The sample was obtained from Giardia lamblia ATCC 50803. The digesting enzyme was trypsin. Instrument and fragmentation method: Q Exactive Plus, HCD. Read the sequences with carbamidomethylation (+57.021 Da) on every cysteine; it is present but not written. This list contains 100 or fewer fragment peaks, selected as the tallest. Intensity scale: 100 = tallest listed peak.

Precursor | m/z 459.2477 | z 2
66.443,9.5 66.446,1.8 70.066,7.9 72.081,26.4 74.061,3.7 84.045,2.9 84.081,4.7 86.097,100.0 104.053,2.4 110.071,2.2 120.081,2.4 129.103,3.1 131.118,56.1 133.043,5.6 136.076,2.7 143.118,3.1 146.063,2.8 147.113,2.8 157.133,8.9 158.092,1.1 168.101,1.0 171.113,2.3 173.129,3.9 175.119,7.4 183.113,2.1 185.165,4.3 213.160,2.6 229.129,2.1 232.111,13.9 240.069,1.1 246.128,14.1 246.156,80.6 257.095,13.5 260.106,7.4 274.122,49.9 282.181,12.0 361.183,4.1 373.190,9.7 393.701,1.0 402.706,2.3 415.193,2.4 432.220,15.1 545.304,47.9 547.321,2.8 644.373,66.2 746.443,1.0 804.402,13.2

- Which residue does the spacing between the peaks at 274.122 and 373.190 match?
  The two peaks differ by 99.068; this matches valine (V), residue mass 99.068.

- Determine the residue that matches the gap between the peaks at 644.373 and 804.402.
  Between the peaks lies a gap of 160.029, matching cysteine (C) with carbamidomethylation, for which the residue mass is 160.031.

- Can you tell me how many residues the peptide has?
  Peptide length = 8 residues.

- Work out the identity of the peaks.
  imm V at 72.081 | imm L/I at 86.097 | imm C(cam) at 133.043 | y1-NH3 at 158.092 | y1 at 175.119 | VI-CO internal at 185.165 | VI internal at 213.160 | y2-NH3 at 229.129 | CV-CO internal at 232.111 | a2 at 246.128 | y2 at 246.156 | CV internal at 260.106 | b2 at 274.122 | y3 at 361.183 | b3 at 373.190 | y7-H2O 2+ at 393.701 | y7 2+ at 402.706 | y4-NH3 at 415.193 | y4 at 432.220 | y5 at 545.304 | y6 at 644.373 | y7 at 804.402

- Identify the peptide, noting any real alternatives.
  LCVIADAR (confidence 99%)

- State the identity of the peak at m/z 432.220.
  mz=432.220; ion=y4; description=the last 4 residues (ADAR), charge 1+

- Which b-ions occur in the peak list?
  b2 and b3.

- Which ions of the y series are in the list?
  y1, y2, y3, y4, y5, y6 and y7.